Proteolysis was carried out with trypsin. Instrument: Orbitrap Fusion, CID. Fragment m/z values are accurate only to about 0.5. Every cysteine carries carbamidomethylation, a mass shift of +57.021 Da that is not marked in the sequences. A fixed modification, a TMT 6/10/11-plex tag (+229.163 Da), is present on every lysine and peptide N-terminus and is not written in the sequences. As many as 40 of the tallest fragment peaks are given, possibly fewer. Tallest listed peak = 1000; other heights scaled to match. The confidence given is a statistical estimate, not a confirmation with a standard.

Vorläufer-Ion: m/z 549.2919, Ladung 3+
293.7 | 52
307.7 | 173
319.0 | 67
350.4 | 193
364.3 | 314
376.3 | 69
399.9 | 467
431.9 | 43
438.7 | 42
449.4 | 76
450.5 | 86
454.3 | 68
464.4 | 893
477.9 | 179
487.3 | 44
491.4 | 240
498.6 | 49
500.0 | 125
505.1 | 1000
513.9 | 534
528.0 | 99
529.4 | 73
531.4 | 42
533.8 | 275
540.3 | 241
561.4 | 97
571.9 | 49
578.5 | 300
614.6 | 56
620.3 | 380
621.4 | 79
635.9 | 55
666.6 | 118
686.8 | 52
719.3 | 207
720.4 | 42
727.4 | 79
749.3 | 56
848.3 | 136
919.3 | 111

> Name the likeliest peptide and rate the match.
SHCIAEVEKD [99%]

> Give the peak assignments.
491.4 (y(2)), 620.3 (y(3)), 719.3 (y(4)), 848.3 (y(5)), 919.3 (y(6)), 454.3 (b(2)), 307.7 (b(3)^2), 727.4 (b(4)), 364.3 (b(4)^2), 399.9 (b(5)^2), 464.4 (b(6)^2), 513.9 (b(7)^2), 578.5 (b(8)^2), 505.1 (b(9)^3), 621.4 (y(3) M+1), 720.4 (y(4) M+1)

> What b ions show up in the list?
b2, b3, b4, b5, b6, b7, b8 and b9.

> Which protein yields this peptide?
Albumin (ALB, P02769, Bos taurus), residues 310 to 319.